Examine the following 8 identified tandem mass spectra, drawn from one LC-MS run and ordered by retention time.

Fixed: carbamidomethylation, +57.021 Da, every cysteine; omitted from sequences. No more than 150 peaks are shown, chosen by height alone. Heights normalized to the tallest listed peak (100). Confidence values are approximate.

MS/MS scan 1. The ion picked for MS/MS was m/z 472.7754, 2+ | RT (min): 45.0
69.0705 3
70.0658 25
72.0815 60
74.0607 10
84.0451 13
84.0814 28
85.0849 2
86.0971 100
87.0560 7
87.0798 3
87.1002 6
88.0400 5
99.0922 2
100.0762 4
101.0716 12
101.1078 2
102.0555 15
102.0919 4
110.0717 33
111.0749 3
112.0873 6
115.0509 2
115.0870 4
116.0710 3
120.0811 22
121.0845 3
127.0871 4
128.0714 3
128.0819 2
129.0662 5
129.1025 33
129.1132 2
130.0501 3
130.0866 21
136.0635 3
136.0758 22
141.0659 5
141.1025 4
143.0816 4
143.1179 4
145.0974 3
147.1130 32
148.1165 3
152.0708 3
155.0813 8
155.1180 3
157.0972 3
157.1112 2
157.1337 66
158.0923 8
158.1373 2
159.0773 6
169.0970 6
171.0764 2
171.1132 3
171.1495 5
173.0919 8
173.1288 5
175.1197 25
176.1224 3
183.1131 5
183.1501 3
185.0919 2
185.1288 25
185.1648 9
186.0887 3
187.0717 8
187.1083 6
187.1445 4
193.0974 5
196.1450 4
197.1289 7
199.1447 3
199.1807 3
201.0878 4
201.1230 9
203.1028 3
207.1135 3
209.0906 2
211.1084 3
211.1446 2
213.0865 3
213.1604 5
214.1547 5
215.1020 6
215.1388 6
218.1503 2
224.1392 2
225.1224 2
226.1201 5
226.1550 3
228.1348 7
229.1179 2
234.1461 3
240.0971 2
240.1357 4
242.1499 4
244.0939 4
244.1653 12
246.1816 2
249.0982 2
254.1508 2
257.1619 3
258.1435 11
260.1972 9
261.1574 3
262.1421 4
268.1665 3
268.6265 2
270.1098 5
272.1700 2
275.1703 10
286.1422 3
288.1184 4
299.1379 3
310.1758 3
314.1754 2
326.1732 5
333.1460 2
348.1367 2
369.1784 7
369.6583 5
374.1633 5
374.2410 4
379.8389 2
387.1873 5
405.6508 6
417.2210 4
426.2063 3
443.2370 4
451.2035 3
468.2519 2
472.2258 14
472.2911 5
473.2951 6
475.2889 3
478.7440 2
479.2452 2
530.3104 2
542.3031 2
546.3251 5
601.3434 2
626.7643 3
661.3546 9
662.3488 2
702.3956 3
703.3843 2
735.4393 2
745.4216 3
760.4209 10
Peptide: AIVDATVQK (99%)
Modified residues: none; Theoretical neutral mass: 943.5338 Da; Backbone bonds with an ion: 7 of 8; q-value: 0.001; Neutral mass: 943.536 Da
Labelled peaks: 72.0815: imm. V, 74.0607: imm. T, 84.0451: imm. Q-NH3, 84.0814: imm. K-NH3, 85.0849: imm. K-NH3 isotope, 86.0971: imm. L/I, 87.1002: imm. L/I isotope, 88.0400: imm. D, 101.0716: imm. Q, 101.1078: imm. K, 129.1025: y1-H2O, 130.0866: y1-NH3, 147.1130: y1, 148.1165: y1 isotope, 157.1337: a2, 158.1373: a2 isotope, 185.1288: b2, 257.1619: y2-H2O, 258.1435: y2-NH3, 270.1098: int. DAT-H2O, 275.1703: y2, 286.1422: int. VDA, 288.1184: int. DAT, 374.2410: y3, 387.1873: int. VDAT, 475.2889: y4, 546.3251: y5, 661.3546: y6, 760.4209: y7

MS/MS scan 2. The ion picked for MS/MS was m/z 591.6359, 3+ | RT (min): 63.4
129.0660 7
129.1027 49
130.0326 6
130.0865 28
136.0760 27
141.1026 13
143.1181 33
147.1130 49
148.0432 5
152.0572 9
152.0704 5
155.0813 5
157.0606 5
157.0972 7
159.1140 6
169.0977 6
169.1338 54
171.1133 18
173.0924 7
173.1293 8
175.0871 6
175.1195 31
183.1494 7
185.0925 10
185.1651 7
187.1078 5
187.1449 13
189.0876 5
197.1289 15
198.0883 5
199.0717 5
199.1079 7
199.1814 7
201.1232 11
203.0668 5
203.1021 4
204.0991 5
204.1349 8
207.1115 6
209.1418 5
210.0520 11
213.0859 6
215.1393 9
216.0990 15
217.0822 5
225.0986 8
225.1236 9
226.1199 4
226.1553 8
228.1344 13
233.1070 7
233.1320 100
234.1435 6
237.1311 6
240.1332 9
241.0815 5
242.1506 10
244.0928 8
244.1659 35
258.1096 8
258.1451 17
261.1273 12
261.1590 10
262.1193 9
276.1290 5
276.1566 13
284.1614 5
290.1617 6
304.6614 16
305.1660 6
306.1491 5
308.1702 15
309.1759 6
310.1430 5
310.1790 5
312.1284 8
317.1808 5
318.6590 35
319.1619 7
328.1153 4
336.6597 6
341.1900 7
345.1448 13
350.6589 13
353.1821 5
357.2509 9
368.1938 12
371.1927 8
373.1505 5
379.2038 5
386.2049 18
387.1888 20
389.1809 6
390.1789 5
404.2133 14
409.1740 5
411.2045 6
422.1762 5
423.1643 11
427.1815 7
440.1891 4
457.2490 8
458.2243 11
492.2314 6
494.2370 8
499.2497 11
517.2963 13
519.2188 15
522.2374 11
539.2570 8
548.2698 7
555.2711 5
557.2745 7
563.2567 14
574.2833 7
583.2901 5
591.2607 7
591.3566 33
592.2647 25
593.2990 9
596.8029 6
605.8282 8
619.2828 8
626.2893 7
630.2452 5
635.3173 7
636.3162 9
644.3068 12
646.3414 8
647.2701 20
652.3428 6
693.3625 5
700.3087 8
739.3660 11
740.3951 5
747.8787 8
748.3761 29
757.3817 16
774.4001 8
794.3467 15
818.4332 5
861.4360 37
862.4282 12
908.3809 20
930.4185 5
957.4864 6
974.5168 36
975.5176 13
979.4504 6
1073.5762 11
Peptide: M(ox)IQSSHVLSQEIQEK (99%)
Modified residues: oxidation on M1; Theoretical neutral mass: 1771.8774 Da; Backbone bonds with an ion: 12 of 14; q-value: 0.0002; Neutral mass: 1771.886 Da
Labelled peaks: 129.1027: y1-H2O, 130.0865: y1-NH3, 147.1130: y1, 197.1289: b2-CH4SO, 233.1320: a2, 258.1451: y2-H2O, 261.1273: b2, 276.1566: y2, 312.1284: int. SSH, 350.6589: b6^2, 353.1821: int. QEI-H2O, 371.1927: int. QEI, 386.2049: y3-H2O, 387.1888: y3-NH3, 389.1809: b3, 404.2133: y3, 440.1891: int. QSSH, 458.2243: int. LSQE, 499.2497: b5-CH4SO, 517.2963: y4, 555.2711: b10-H2O^2, 563.2567: b5, 605.8282: y10^2, 646.3414: y5, 700.3087: b6, 747.8787: y13-H2O^2, 748.3761: y13-NH3^2, 757.3817: y6-NH3, 774.4001: y6, 861.4360: y7, 957.4864: y8-NH3, 974.5168: y8, 975.5176: y8 isotope, 1073.5762: y9

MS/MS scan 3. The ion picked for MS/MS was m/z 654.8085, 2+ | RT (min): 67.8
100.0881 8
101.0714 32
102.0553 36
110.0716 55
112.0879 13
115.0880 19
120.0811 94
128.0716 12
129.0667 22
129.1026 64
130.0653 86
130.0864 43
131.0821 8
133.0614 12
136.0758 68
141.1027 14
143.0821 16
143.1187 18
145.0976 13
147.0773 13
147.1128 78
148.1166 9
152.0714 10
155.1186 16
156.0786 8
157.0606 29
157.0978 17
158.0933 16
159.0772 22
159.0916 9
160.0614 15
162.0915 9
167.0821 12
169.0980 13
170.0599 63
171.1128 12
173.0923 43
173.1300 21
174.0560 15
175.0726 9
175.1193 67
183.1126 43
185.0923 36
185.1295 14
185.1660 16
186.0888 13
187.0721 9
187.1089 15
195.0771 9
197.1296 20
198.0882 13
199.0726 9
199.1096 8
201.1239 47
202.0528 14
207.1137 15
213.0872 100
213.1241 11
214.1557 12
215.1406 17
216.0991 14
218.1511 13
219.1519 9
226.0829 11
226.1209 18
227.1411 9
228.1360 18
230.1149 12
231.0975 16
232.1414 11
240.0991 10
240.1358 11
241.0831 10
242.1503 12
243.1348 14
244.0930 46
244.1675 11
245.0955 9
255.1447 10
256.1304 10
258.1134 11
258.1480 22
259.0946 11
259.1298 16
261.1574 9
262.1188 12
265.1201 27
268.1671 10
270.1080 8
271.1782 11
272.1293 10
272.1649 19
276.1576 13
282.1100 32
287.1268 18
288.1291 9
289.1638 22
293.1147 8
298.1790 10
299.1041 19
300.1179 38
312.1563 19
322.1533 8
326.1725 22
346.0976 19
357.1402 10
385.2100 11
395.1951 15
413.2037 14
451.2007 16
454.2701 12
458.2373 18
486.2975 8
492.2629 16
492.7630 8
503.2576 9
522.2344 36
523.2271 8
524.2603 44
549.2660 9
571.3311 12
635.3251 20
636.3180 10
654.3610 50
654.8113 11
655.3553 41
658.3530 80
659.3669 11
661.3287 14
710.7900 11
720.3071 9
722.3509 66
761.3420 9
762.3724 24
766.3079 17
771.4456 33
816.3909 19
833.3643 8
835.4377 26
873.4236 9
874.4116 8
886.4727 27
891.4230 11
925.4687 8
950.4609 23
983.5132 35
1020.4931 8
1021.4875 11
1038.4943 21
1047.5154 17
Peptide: SSSPDISLAEM(ox)R (99%)
Modified residues: oxidation on M11; Theoretical neutral mass: 1307.6027 Da; Backbone bonds with an ion: 10 of 11; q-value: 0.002; Neutral mass: 1307.602 Da
Labelled peaks: 102.0553: imm. E, 112.0879: imm. R-NH3, 147.0773: a2, 157.0606: b2-H2O, 158.0933: y1-NH3, 175.0726: b2, 175.1193: y1, 244.0930: b3-H2O, 245.0955: b3-H2O isotope, 322.1533: y2, 451.2007: y3, 458.2373: y4-CH4SO, 492.2629: y9-CH4SO^2, 492.7630: y9-CH4SO^2 isotope, 522.2344: y4, 524.2603: y9^2, 635.3251: y5, 654.8113: parent^2, 658.3530: y6-CH4SO, 722.3509: y6, 835.4377: y7, 950.4609: y8, 983.5132: y9-CH4SO, 1047.5154: y9

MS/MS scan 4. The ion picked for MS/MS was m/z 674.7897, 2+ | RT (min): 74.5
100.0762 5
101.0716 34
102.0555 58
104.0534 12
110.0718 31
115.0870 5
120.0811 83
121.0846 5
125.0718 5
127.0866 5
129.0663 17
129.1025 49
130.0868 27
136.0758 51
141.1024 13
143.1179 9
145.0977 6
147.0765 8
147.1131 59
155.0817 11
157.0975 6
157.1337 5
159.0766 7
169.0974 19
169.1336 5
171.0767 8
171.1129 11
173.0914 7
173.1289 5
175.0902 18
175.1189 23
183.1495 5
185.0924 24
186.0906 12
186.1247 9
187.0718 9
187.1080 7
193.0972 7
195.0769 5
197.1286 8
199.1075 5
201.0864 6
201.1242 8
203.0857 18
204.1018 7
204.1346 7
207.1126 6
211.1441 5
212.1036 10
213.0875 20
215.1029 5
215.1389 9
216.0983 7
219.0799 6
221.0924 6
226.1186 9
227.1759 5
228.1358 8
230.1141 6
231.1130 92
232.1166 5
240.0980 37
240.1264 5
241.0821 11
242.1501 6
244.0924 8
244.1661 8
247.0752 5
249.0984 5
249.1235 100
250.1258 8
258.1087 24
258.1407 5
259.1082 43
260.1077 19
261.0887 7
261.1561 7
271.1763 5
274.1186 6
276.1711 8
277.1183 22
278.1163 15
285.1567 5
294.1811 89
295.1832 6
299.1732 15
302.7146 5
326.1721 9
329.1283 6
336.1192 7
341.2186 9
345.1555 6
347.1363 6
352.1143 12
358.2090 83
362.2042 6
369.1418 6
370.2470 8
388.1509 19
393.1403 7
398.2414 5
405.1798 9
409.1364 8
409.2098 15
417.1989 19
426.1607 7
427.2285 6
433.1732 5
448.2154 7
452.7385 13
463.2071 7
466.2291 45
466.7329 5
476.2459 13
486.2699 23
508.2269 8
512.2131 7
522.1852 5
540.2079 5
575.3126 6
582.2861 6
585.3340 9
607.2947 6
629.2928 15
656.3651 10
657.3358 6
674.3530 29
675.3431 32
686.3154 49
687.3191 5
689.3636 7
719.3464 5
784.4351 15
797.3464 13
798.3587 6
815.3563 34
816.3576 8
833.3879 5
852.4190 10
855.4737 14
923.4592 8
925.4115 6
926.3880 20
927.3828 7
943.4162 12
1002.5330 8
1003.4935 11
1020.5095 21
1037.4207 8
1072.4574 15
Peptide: EFEQEGYGDFK (99%)
Modified residues: none; Theoretical neutral mass: 1347.5619 Da; Backbone bonds with an ion: 9 of 10; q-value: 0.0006; Neutral mass: 1347.565 Da
Labelled peaks: 101.0716: imm. Q, 102.0555: a1, 120.0811: imm. F, 121.0846: imm. F isotope, 129.1025: y1-H2O, 130.0868: y1-NH3, 136.0758: imm. Y, 147.1131: y1, 159.0766: int. EG-CO, 187.0718: int. EG, 193.0972: int. GY-CO, 221.0924: int. GY, 230.1141: int. EQ-CO, 240.0980: int. EQ-H2O, 249.1235: a2, 250.1258: a2 isotope, 258.1087: int. EQ, 259.1082: b2-H2O, 276.1711: y2-H2O, 277.1183: b2, 294.1811: y2, 295.1832: y2 isotope, 336.1192: int. YGD, 388.1509: b3-H2O, 393.1403: int. GYGD, 405.1798: int. FEQ, 409.2098: y3, 448.2154: y4-H2O, 463.2071: y8-H2O^2, 466.2291: y4, 629.2928: y5, 686.3154: y6, 687.3191: y6 isotope, 797.3464: y7-H2O, 815.3563: y7, 816.3576: y7 isotope, 925.4115: y8-H2O, 926.3880: y8-NH3, 943.4162: y8, 1072.4574: y9
Likely interfering peptide: DPLGQAHNVAPAYNVNSQK [z=3] - 213.0875: b2, 326.1721: b3, 362.2042: y3, 476.2459: y4, 575.3126: y5, 582.2861: b6, 719.3464: b7, 833.3879: b8, 852.4190: y7, 923.4592: y8, 1003.4935: b10, 1020.5095: y9

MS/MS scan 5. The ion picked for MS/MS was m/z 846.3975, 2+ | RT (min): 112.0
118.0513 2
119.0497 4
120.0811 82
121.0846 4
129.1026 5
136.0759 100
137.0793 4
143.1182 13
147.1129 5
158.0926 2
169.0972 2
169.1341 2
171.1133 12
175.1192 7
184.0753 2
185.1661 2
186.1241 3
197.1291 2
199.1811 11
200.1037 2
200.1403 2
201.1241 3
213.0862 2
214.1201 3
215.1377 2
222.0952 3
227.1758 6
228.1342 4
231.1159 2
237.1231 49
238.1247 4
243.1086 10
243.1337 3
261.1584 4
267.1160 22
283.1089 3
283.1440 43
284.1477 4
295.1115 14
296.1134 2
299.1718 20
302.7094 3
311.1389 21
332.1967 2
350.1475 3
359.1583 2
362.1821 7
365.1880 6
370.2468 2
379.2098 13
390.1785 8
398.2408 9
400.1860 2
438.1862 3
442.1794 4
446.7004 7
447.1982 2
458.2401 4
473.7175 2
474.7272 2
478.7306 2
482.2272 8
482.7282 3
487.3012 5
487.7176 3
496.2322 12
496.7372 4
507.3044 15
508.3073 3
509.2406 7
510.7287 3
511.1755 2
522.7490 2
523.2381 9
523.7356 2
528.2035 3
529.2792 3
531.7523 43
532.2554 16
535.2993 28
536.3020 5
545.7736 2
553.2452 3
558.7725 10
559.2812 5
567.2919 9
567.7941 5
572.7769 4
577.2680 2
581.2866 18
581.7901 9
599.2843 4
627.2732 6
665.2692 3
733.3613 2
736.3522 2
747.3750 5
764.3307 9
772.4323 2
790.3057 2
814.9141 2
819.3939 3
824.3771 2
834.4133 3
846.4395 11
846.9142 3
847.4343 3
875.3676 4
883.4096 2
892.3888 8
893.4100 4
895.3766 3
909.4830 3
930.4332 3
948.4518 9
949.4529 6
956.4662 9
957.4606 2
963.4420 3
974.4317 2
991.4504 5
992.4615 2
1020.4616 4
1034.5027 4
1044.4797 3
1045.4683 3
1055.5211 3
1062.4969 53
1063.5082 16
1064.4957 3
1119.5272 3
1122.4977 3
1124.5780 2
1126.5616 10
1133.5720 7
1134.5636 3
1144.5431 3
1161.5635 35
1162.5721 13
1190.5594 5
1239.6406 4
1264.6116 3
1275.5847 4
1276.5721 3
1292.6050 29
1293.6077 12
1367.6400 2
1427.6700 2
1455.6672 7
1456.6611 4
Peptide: AVQVHPDSNNVMYFA (99%)
Modified residues: none; Theoretical neutral mass: 1690.7773 Da; Backbone bonds with an ion: 11 of 14; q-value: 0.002; Neutral mass: 1690.780 Da
Labelled peaks: 120.0811: imm. F, 121.0846: imm. F isotope, 136.0759: imm. Y, 137.0793: imm. Y isotope, 143.1182: a2, 171.1133: b2, 186.1241: int. NV-CO, 200.1403: int. VQ-CO, 213.0862: int. PD, 214.1201: int. NV, 228.1342: int. VQ, 231.1159: int. VM, 237.1231: y2, 238.1247: y2 isotope, 267.1160: int. MY-CO, 283.1440: int. YF-CO, 284.1477: int. YF-CO isotope, 295.1115: int. MY, 296.1134: int. MY isotope, 299.1718: b3, 311.1389: int. YF, 350.1475: int. HPD, 365.1880: b7-H2O^2, 370.2468: a4, 398.2408: b4, 400.1860: y3, 442.1794: int. MYF, 474.7272: b9^2, 507.3044: a5, 508.3073: a5 isotope, 522.7490: b10-H2O^2, 523.2381: b10-NH3^2, 523.7356: b10-NH3^2 isotope, 528.2035: int. PDSNN, 531.7523: b10^2, 532.2554: b10^2 isotope, 535.2993: b5, 536.3020: b5 isotope, 572.7769: b11-NH3^2, 581.2866: b11^2, 581.7901: b11^2 isotope, 627.2732: int. PDSNNV, 747.3750: b7, 834.4133: b8, 930.4332: b9-H2O, 948.4518: b9, 949.4529: b9 isotope, 1034.5027: a10, 1044.4797: b10-H2O, 1045.4683: b10-NH3, 1062.4969: b10, 1063.5082: b10 isotope, 1133.5720: a11, 1144.5431: b11-NH3, 1161.5635: b11, 1162.5721: b11 isotope, 1264.6116: a12, 1275.5847: b12-NH3, 1292.6050: b12, 1293.6077: b12 isotope, 1427.6700: a13, 1455.6672: b13, 1456.6611: b13 isotope

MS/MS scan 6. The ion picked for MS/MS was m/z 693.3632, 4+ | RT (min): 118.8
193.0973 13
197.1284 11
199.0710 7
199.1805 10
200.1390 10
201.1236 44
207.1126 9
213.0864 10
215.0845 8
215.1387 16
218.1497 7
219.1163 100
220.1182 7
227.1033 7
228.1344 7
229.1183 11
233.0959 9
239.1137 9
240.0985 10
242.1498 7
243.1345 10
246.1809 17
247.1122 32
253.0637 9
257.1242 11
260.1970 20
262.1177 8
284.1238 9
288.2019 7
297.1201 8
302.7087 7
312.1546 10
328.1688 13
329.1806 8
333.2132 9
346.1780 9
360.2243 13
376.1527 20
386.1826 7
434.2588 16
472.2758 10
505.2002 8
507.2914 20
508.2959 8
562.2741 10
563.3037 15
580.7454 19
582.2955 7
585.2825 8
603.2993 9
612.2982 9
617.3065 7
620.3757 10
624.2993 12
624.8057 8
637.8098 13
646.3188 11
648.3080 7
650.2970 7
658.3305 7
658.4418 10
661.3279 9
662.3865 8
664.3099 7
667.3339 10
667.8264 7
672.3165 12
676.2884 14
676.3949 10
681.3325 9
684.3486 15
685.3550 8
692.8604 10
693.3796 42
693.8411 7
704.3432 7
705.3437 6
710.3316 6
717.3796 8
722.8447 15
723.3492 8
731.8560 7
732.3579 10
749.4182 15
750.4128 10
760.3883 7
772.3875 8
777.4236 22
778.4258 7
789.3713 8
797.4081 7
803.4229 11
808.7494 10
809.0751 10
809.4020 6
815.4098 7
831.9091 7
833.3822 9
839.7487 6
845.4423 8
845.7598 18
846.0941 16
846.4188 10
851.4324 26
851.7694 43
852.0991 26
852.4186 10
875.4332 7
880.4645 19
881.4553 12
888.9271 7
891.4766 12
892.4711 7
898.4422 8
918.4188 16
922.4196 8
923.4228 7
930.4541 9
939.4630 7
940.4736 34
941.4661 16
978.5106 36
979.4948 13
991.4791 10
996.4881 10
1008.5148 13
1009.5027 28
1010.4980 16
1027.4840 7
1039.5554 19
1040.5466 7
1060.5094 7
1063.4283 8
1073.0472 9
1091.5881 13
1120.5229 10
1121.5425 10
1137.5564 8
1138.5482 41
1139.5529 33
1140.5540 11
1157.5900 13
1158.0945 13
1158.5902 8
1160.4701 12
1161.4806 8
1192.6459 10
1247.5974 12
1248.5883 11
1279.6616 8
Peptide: TVQQGLEALREEHSTISNTLETSVK (99%)
Modified residues: none; Theoretical neutral mass: 2769.4145 Da; Backbone bonds with an ion: 15 of 24; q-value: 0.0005; Neutral mass: 2769.424 Da
Labelled peaks: 201.1236: b2, 246.1809: y2, 312.1546: b3-NH3, 329.1806: b3, 333.2132: y3, 434.2588: y4, 563.3037: y5, 676.3949: y6, 777.4236: y7, 778.4258: y7 isotope, 831.9091: b15-NH3^2, 875.4332: b24^3, 891.4766: y8, 940.4736: b17^2, 978.5106: y9, 1091.5881: y10, 1157.5900: y21^2, 1158.0945: y21^2 isotope, 1158.5902: y21^2 2nd isotope, 1192.6459: y11, 1279.6616: y12

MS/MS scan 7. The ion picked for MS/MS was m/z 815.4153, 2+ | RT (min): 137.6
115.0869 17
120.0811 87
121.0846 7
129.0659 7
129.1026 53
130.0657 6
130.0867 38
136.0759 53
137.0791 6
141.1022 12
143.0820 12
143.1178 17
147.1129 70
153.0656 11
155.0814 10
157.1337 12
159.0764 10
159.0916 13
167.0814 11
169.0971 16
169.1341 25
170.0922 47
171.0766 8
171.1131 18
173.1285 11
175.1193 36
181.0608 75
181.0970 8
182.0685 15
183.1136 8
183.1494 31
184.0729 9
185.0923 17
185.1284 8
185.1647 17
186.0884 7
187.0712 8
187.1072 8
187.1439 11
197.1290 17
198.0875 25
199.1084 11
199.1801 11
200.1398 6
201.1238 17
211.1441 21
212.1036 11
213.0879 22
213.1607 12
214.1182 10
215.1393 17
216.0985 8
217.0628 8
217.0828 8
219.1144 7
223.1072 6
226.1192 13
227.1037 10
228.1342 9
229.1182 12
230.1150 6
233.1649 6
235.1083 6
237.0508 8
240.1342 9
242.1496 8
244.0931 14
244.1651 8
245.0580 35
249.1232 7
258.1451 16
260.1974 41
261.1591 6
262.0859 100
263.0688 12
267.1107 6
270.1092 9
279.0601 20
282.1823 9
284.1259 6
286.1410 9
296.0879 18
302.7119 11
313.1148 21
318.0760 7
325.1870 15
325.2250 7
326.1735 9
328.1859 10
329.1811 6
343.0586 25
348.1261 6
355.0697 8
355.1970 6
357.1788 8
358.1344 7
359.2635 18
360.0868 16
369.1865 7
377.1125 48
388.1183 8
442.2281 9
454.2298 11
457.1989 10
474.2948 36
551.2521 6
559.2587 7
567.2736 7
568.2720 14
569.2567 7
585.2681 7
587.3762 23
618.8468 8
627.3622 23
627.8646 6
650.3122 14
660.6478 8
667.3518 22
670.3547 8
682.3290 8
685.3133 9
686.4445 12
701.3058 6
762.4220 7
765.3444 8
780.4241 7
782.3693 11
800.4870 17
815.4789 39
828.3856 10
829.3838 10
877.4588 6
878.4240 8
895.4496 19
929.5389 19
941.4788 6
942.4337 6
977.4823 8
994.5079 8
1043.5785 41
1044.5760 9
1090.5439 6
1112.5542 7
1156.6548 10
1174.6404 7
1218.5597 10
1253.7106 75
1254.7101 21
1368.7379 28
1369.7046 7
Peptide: NM(ox)DPLNENVIDVLK (99%)
Modified residues: oxidation on M2; Theoretical neutral mass: 1628.8080 Da; Backbone bonds with an ion: 12 of 13; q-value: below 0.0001; Neutral mass: 1628.816 Da
Labelled peaks: 129.1026: y1-H2O, 130.0867: y1-NH3, 147.1129: y1, 198.0875: b2-CH4SO, 245.0580: b2-NH3, 260.1974: y2, 262.0859: b2, 313.1148: b3-CH4SO, 325.1870: int. PLN, 326.1735: int. DPL, 328.1859: int. VID, 357.1788: int. LNE, 358.1344: int. NEN, 359.2635: y3, 360.0868: b3-NH3, 377.1125: b3, 442.2281: int. NVID, 454.2298: int. PLNE, 474.2948: y4, 568.2720: int. PLNEN, 587.3762: y5, 618.8468: y11-NH3^2, 627.3622: y11^2, 627.8646: y11^2 isotope, 686.4445: y6, 800.4870: y7, 929.5389: y8, 1043.5785: y9, 1044.5760: y9 isotope, 1156.6548: y10, 1253.7106: y11, 1254.7101: y11 isotope, 1368.7379: y12

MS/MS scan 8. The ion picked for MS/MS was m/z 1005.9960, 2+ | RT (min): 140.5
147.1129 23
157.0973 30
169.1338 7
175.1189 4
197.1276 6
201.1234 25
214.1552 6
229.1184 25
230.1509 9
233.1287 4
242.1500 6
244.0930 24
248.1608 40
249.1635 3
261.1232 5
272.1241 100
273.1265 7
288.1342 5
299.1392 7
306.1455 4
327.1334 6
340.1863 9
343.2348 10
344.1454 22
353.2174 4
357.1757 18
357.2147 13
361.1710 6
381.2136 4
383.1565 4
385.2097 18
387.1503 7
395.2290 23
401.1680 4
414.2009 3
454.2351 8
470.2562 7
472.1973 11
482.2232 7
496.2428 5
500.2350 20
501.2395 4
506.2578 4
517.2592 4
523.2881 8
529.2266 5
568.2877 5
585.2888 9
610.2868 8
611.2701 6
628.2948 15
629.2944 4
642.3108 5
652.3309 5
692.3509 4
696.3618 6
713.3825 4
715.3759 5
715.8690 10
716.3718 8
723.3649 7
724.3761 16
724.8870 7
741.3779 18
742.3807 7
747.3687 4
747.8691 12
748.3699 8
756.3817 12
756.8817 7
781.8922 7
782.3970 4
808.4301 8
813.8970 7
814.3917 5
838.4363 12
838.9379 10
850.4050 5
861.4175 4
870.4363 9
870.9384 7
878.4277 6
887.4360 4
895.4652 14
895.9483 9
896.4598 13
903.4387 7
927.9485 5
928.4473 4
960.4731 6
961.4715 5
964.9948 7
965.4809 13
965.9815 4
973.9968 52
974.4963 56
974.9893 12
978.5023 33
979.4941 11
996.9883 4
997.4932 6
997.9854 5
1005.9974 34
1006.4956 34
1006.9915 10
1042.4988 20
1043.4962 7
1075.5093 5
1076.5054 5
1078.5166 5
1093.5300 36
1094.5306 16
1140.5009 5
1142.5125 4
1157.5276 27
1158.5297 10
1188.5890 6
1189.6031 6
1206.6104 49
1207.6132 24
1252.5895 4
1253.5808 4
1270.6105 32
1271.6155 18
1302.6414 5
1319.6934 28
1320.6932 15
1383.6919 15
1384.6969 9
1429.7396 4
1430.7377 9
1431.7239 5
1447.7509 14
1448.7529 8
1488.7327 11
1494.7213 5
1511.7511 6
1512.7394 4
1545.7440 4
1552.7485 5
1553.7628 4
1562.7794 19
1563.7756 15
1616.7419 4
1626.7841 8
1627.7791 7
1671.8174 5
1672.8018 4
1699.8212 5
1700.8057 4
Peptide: GVDLDQLLDM(ox)SREQFTK (99%)
Modified residues: oxidation on M10; Theoretical neutral mass: 2009.9728 Da; Backbone bonds with an ion: 15 of 16; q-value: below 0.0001; Neutral mass: 2009.977 Da
Labelled peaks: 147.1129: y1, 157.0973: b2, 201.1234: int. DL-CO, 214.1552: int. QL-CO, 229.1184: int. DL, 230.1509: y2-H2O, 242.1500: int. QL, 244.0930: int. DQ, 248.1608: y2, 249.1635: y2 isotope, 272.1241: b3, 273.1265: b3 isotope, 344.1454: int. DLD, 357.1757: int. LDQ, 357.2147: a4, 385.2097: b4, 395.2290: y3, 482.2232: b5-H2O, 500.2350: b5, 501.2395: int. SREQ, 506.2578: y4-NH3, 523.2881: y4, 610.2868: b6-H2O, 611.2701: b6-NH3, 628.2948: b6, 629.2944: b6 isotope, 652.3309: y5, 692.3509: y11^2, 713.3825: a7, 723.3649: b7-H2O, 741.3779: b7, 742.3807: b7 isotope, 747.3687: y12-H2O^2, 747.8691: y12-NH3^2, 748.3699: y12-NH3^2 isotope, 756.3817: y12^2, 756.8817: y12^2 isotope, 781.8922: y13-CH4SO^2, 782.3970: y13-CH4SO^2 isotope, 808.4301: y6, 813.8970: y13^2, 814.3917: y13^2 isotope, 838.4363: y14-CH4SO^2, 838.9379: y14-CH4SO^2 isotope, 870.4363: y14^2, 870.9384: y14^2 isotope, 895.4652: y7, 895.9483: y15-CH4SO^2, 927.9485: y15^2, 928.4473: y15^2 isotope, 973.9968: parent-CH4SO^2, 974.4963: parent-CH4SO^2 isotope, 974.9893: parent-CH4SO^2 2nd isotope, 978.5023: y8-CH4SO, 996.9883: parent-H2O^2, 997.4932: parent-H2O^2 isotope, 1005.9974: parent^2, 1006.4956: parent^2 isotope, 1006.9915: parent^2 2nd isotope, 1042.4988: y8, 1043.4962: y8 isotope, 1093.5300: y9-CH4SO, 1094.5306: y9-CH4SO isotope, 1140.5009: y9-NH3, 1157.5276: y9, 1158.5297: y9 isotope, 1206.6104: y10-CH4SO, 1207.6132: y10-CH4SO isotope, 1252.5895: y10-H2O, 1270.6105: y10, 1271.6155: y10 isotope, 1319.6934: y11-CH4SO, 1320.6932: y11-CH4SO isotope, 1383.6919: y11, 1384.6969: y11 isotope, 1447.7509: y12-CH4SO, 1448.7529: y12-CH4SO isotope, 1494.7213: y12-NH3, 1511.7511: y12, 1562.7794: y13-CH4SO, 1563.7756: y13-CH4SO isotope, 1626.7841: y13, 1627.7791: y13 isotope, 1699.8212: b15-CH4SO

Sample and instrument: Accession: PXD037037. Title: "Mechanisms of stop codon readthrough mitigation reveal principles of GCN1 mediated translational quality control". Species listed for the study: Caenorhabditis elegans and Homo sapiens. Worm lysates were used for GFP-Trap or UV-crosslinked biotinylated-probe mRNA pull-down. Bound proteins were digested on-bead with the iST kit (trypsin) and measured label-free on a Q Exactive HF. The protease used was trypsin. MS instrument: Q Exactive HF | fragmentation: HCD.